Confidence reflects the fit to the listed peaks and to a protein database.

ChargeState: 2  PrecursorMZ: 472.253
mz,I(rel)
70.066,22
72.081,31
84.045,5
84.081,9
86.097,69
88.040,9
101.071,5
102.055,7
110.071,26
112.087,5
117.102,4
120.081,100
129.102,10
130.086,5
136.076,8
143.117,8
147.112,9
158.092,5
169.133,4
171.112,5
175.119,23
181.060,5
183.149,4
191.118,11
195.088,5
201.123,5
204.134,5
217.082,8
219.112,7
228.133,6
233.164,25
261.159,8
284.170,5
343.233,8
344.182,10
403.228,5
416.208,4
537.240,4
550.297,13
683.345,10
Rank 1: unidentified
Neutral mass: 942.491 Da

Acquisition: Protease used: trypsin. Precursor fragmentation: HCD.